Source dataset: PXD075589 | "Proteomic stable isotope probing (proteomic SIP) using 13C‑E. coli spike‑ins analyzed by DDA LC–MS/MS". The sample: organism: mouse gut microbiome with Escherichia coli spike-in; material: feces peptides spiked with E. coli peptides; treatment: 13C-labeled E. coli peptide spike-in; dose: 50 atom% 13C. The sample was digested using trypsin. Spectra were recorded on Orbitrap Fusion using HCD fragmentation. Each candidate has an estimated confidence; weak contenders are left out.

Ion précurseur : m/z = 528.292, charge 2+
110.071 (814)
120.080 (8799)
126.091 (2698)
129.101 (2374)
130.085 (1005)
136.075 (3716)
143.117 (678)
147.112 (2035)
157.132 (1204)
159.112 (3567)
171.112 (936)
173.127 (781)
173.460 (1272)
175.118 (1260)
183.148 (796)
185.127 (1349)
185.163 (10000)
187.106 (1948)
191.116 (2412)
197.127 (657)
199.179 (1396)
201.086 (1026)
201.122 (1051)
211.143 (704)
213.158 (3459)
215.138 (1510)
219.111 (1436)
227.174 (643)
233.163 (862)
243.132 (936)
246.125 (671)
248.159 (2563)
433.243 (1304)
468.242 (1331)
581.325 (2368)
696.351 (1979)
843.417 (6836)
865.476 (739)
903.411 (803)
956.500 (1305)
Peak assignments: y_1 147.112; y_2 248.159; y_4 468.242; y_5 581.325; y_6 696.351; y_7 843.417; y_8 956.500; b_2 213.158; y_1-H2O 129.101; y_1-NH3 130.085; a_2 185.163; LG-CO internal 143.117; LG internal 171.112; imm. F 120.080; imm. Y 136.075
Likeliest peptide: VLFDLGYTK
Match probability: 99%
Modifications: none
Elemental formula: C51H78N10O14
Calculated monoisotopic mass: 1054.5699 Da
Share of listed intensity explained: 61%
Bonds covered: 7 of 8
Observed mass: 1054.569 Da
Stretches of unproven order: G6-Y7